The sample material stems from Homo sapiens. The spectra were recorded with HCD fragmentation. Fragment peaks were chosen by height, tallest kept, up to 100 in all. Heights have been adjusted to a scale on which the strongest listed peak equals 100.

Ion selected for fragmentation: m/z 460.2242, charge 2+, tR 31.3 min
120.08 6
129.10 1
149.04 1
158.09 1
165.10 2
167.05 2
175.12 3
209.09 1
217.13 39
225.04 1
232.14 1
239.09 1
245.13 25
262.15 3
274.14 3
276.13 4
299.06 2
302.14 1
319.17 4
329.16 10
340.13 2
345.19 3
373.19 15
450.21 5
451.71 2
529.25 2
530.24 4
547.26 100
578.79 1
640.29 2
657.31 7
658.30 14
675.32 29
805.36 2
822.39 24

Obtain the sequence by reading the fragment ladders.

With a charge of 2+, the precursor at m/z 460.2242 amounts to 918.434 Da as a neutral molecule.

y ladder, starting at 19.018 for water plus a proton, read from the C-terminus:
y1 175.12: +156.10 = R
y2 232.14: +57.02 = G
y3 319.17: +87.03 = S
y4 450.21: +131.04 = M
y5 547.26: +97.05 = P
y6 675.32: +128.06 = Q
y7 822.39: +147.07 = F
How far from the last y ion to MH+? 97.05 = P

For the b series, read from the N-terminus and start from a proton (1.007):
b2 245.13: +244.12 = a mass that would fit F + P, or L/I + M
b3 373.19: +128.06 = Q

The assignment is PFQPMSGR, and calculation gives its mass as 918.438 Da.

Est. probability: 0.99
Peak identities: [(120.08, "Imm-F"), (158.09, "y1-NH3"), (175.12, "y1"), (217.13, "a2"), (232.14, "y2"), (245.13, "b2"), (274.14, "y5^2+"), (276.13, "internal FQ"), (302.14, "y3-NH3"), (319.17, "y3"), (329.16, "y6-H2O^2+"), (345.19, "a3"), (373.19, "b3"), (450.21, "y4"), (451.71, "precursor-NH3^2+"), (529.25, "y5-H2O"), (530.24, "y5-NH3"), (547.26, "y5"), (657.31, "y6-H2O"), (658.30, "y6-NH3"), (675.32, "y6"), (805.36, "y7-NH3"), (822.39, "y7")]